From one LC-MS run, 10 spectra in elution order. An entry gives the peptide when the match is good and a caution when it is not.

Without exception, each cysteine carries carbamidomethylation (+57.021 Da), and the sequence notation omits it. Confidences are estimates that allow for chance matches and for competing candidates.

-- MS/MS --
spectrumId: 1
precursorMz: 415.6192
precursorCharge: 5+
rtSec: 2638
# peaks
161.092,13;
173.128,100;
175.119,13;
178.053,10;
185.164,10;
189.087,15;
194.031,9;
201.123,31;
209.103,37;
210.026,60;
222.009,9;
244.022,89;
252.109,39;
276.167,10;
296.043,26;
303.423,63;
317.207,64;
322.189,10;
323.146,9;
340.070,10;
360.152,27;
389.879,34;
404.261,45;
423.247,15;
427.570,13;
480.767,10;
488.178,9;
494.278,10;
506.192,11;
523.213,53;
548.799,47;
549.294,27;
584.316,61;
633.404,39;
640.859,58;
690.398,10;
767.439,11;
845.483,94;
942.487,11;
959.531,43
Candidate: TSGNYATVIAHNPDTKKTR
Probability correct: 99%
Share of listed intensity explained: 74% | Observed mass: 2073.060 Da | Order not shown by the fragments: T1-S2, G3-N4, P13-D14, T15-K16
Fragment annotation: y1 +R 175.119 | y2 +T 276.167 | y3 +K 404.261 | y5 +TK 633.404 | y5++ 317.207 | y7 +PD 845.483 | y7++ 423.247 | y8 +N 959.531 | y9++ +H 548.799 | y10++ +A 584.316 | y10+++ 389.879 | y11++ +I 640.859 | y11+++ 427.570 | y12++ +V 690.398 | y13+++ +T 494.278 | b2 +TS 189.087 | b4 +GN 360.152 | b5 +Y 523.213 | y8-NH3 942.487 | y14-H2O++ 767.439 | b5-NH3 506.192 | a2 161.092 | int. TV-CO 173.128 | int. TV 201.123 | int. AH 209.103 | int. HN 252.109 | int. IAH 322.189 | int. AHN 323.146

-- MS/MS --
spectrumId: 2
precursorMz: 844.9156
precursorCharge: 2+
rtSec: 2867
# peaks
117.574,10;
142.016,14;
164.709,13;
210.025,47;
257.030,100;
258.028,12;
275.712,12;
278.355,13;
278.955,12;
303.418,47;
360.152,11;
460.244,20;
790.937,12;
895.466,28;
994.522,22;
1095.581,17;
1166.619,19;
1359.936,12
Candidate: TSGNYATVIAHNPDTK
Probability correct: 90%
Share of listed intensity explained: 23% | Observed mass: 1687.817 Da | Order not shown by the fragments: T1-N4, T7-V8, I9-N12, P13-K16
Fragment annotation: y4 460.244 | y8 895.466 | y10 +TV 1095.581 | y11 +A 1166.619 | b4 360.152

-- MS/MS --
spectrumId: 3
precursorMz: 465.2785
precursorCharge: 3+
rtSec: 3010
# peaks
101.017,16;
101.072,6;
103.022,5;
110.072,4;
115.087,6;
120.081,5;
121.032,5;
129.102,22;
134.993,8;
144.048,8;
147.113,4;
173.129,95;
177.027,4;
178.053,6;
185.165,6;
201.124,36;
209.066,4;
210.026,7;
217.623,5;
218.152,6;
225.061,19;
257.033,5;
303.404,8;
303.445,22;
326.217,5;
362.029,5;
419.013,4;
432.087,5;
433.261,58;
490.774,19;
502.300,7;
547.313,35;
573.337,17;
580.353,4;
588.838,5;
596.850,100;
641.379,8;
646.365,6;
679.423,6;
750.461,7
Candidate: LGVRPGVAAAAAAAAK
Probability correct: 90%
Share of listed intensity explained: 19% | Observed mass: 1392.814 Da | Order not shown by the fragments: L1-G6
Fragment annotation: y1 +K 147.113 | y2 +A 218.152 | y6 502.300 | y7 +A 573.337 | b6 580.353 | b7 +V 679.423 | b8 +A 750.461 | b14++ 588.838 | y1-H2O 129.102 | y2-NH3 201.124

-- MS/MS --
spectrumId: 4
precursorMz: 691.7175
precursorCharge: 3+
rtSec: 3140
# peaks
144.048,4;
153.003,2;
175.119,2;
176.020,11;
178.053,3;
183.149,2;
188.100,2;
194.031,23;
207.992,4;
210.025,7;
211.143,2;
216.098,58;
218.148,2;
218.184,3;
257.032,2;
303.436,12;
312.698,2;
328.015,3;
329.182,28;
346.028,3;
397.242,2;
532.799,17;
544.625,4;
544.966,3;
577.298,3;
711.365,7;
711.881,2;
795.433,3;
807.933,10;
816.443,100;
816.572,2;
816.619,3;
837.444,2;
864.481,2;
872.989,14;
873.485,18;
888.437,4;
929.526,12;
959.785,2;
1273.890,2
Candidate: TNIIPIIEDARHPHKYR
Probability correct: 90%
Share of listed intensity explained: 69% | Observed mass: 2072.131 Da | Order not shown by the fragments: T1-N2, P5-D9, A10-R11, H12-Y16
Fragment annotation: y1 +R 175.119 | y6 837.444 | y8++ +AR 532.799 | y13++ 816.443 | y14++ +I 872.989 | y15++ +I 929.526 | b2 +TN 216.098 | b3 +I 329.182 | y13-NH3++ 807.933 | b14-H2O++ 795.433 | int. IP-CO 183.149 | int. IP 211.143 | y14++ iso1 873.485

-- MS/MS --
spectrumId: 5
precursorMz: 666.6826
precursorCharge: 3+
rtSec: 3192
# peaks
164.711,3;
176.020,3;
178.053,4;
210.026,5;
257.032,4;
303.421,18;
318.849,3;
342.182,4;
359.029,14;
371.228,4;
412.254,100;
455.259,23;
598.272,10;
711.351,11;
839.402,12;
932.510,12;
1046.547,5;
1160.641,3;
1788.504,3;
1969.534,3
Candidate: AHIM(ox)EIQLNGGSIEDKVK
Probability correct: 90%
Share of listed intensity explained: 20% | Observed mass: 1997.026 Da | Order not shown by the fragments: A1-E5, G10-K18
Fragment annotation: y9 932.510 | y10 +N 1046.547 | b5 598.272 | b6 +I 711.351 | b7 +Q 839.402

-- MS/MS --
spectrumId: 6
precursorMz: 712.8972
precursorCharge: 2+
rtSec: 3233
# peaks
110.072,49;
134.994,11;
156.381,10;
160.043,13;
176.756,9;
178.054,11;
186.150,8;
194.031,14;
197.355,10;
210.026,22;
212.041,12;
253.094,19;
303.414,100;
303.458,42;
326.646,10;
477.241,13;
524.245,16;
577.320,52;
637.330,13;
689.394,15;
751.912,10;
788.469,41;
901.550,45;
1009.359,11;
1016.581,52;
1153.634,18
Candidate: SAIHDIVLVGGSTR
Probability correct: 90%
Share of listed intensity explained: 53% | Observed mass: 1423.780 Da | Order not shown by the fragments: S1-I3, L8-V9, G10-R14
Fragment annotation: y5 477.241 | y7 +LV 689.394 | y8 +V 788.469 | y9 +I 901.550 | y10 +D 1016.581 | y11 +H 1153.634 | y11++ 577.320 | b5 524.245 | b6 +I 637.330 | int. HD 253.094 | Imm-H 110.072

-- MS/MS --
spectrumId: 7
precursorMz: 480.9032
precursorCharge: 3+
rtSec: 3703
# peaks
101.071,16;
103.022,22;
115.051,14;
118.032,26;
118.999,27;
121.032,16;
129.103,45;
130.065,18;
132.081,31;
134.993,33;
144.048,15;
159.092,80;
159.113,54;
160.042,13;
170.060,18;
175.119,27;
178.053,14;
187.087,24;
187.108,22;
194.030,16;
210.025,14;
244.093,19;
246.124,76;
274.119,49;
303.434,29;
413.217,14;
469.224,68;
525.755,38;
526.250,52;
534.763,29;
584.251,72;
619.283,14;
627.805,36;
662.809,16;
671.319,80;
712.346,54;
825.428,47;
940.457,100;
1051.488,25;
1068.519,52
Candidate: VSWQDLKDYMR
Probability correct: 99%
Share of listed intensity explained: 73% | Observed mass: 1439.688 Da | Order not shown by the fragments: Y9-M10
Fragment annotation: y1 +R 175.119 | y3 +YM 469.224 | y4 +D 584.251 | y5 +K 712.346 | y6 +L 825.428 | y6++ 413.217 | y7 +D 940.457 | y8 +Q 1068.519 | y8++ 534.763 | y9++ +W 627.805 | y10++ +S 671.319 | b2 +VS 187.108 | y8-NH3 1051.488 | y8-H2O++ 525.755 | y8-NH3++ 526.250 | y9-NH3++ 619.283 | y10-NH3++ 662.809 | a2 159.113 | int. QD 244.093 | int. SW-CO 246.124 | int. SW 274.119 | Imm-Q 101.071 | Imm-W 159.092

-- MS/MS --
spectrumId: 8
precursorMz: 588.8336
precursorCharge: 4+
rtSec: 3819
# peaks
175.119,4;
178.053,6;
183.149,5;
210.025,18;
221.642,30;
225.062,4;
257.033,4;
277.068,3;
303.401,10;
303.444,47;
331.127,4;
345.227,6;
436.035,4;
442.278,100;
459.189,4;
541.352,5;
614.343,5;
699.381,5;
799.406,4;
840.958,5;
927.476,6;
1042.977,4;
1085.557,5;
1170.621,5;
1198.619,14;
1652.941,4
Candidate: VSVREPMQTGIKAVDSLVPIGR
Probability correct: 90%
Share of listed intensity explained: 58% | Observed mass: 2351.305 Da | Order not shown by the fragments: V1-R4, E5-M7, T9-G10, K12-A13, V14-L17, V18-P19, I20-G21
Fragment annotation: y1 +R 175.119 | y3 +IG 345.227 | y5 +VP 541.352 | b4 442.278 | b4++ 221.642 | b7 +EPM 799.406 | b8 +Q 927.476 | b10 +TG 1085.557 | b11 +I 1198.619 | b13++ +KA 699.381

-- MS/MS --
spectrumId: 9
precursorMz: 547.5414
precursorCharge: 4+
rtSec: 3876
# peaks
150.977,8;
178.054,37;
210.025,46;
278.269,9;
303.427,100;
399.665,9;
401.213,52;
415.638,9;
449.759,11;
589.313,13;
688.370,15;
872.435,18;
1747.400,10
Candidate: GRVFEVSLADLQKDIDPER
Probability correct: 60%
Observed mass: 2186.136 Da
Fragment annotation: y3 +PER 401.213 | y7 872.435 | b5 589.313 | b6 +V 688.370

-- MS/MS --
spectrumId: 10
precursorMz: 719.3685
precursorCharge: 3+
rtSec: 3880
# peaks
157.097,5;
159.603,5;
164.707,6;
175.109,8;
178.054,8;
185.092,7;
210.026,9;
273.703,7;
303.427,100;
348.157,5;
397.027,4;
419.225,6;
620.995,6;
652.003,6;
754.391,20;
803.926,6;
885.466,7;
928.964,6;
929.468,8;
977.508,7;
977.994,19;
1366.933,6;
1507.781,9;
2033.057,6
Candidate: TTPSYVAFTESERLIGDAAK
Probability correct: 90%
Share of listed intensity explained: 32% | Observed mass: 2155.084 Da | Order not shown by the fragments: A7-K20
Fragment annotation: y14 1507.781 | y14++ 754.391 | y15++ +V 803.926 | y16++ +Y 885.466 | y17++ +S 928.964 | y18++ +P 977.508 | y18+++ 652.003 | b2-H2O 185.092 | a2 175.109 | int. PSY 348.157 | y17++ iso1 929.468

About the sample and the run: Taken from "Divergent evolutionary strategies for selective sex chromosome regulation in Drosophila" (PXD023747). The sample derives from Drosophila virilis. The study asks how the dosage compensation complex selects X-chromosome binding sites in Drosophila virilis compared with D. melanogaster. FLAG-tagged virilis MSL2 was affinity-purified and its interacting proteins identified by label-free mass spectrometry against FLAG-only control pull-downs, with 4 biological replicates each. The sample was digested using trypsin. Instrument = Q Exactive HF; fragmentation = HCD.